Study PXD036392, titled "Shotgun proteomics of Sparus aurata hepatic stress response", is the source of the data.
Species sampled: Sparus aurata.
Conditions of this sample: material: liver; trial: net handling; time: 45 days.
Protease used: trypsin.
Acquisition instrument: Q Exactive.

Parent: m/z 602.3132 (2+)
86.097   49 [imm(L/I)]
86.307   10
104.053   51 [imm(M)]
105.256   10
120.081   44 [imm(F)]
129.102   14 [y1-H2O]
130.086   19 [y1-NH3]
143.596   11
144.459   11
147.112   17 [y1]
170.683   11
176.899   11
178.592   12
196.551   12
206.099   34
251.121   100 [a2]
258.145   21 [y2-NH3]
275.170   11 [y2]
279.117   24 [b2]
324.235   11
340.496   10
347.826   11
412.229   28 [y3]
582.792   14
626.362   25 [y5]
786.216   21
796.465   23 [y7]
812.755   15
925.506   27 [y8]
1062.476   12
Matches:
1) MFEGLTLHQK - 99%
Modifications: none | Elemental formula: C54H86N14O15S | Calculated mass: 1202.6118 Da | From protein: Glutathione S-transferase rho (LOC115579343, A0A671U158) | Position in protein: 174-183 | Organism: Sparus aurata | Precursor neutral mass: 1202.612 Da | Stretches of unproven order: M1-F2, G4-L5, T6-L7